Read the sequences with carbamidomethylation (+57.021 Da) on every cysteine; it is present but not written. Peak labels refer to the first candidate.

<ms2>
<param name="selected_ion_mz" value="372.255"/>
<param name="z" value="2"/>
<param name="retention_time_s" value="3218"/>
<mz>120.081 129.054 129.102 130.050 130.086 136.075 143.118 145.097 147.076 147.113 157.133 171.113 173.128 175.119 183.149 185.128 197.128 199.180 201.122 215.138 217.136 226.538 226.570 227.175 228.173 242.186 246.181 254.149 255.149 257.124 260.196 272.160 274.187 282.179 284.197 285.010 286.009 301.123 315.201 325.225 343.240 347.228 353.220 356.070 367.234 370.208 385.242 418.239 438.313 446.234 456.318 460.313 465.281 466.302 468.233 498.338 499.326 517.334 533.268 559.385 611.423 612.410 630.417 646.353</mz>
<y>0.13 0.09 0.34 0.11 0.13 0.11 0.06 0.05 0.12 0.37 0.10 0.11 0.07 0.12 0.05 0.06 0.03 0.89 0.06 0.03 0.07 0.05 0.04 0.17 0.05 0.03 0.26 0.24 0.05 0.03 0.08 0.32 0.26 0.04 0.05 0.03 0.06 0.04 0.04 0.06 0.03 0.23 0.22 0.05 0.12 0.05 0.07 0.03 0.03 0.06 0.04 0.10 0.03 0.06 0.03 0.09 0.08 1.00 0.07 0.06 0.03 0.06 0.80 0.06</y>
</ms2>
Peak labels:
mz,ion
129.102,y1-H2O
130.086,y1-NH3
143.118,internal-LG-CO
147.113,y1
171.113,internal-LG
173.128,internal-TV-CO
197.128,internal-LT-H2O
199.180,a2
201.122,internal-TV
215.138,internal-LT
227.175,b2
246.181,y2
254.149,internal-GLT-H2O
272.160,internal-GLT
284.197,b3
347.228,y3
385.242,internal-LGLT
460.313,y4
499.326,y5-H2O
517.334,y5
612.410,y6-H2O
630.417,y6
Possible identities:
1. ILGLTVK [high, 99%]
Modified residues: none | Calculated mass: 742.4953 Da | Precursor neutral mass: 742.495 Da | Stretches of unproven order: none

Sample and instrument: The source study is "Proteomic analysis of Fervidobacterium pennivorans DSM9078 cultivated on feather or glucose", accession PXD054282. The material is from Fervidobacterium pennivorans DSM 9078. Conditions of this sample: strain: DSM 9078; genome: CP003260. Digestion enzyme: trypsin. The instrument in this experiment was Orbitrap Exploris 480.